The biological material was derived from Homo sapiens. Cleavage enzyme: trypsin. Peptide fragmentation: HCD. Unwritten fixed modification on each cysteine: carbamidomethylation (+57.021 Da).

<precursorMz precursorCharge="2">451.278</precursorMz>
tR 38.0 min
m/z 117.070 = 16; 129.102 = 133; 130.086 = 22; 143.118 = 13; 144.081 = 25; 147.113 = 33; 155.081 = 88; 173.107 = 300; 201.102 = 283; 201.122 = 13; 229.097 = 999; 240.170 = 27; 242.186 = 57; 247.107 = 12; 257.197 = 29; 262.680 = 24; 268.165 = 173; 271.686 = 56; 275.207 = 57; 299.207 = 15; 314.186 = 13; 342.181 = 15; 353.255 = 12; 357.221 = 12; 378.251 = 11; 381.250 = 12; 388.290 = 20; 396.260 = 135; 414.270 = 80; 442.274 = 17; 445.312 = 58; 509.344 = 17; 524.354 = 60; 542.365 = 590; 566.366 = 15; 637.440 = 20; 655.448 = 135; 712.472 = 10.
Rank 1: (+42.01)-FGIPGLKK
Confidence: 99%
Also possible: none
Modified residues: acetylation on the N-terminus; Matched intensity: 74%; Cleavages seen: 7 of 7; Source protein: 4-hydroxy-2-oxoglutarate aldolase, mitochondrial (HOGA1, Q86XE5); Organism: Homo sapiens; Precursor neutral mass: 900.541 Da; Order taken from the database: none
Labelled peaks: 229.10 = b2-H2O | 542.37 = y5 | 268.17 = int. GIP | 396.26 = int. PGLK | 655.45 = y6 | 129.10 = y1-H2O | 155.08 = int. PG | 445.31 = y4 | 275.21 = y2 | 242.19 = int. LK | 271.69 = y5++ | 147.11 = y1 | 257.20 = y2-H2O | 130.09 = y1-NH3 | 388.29 = y3 | 442.27 = prec-H2O++ | 299.21 = int. GLK | 342.18 = b3-H2O | 247.11 = b2 | 381.25 = int. IPGL | 712.47 = y7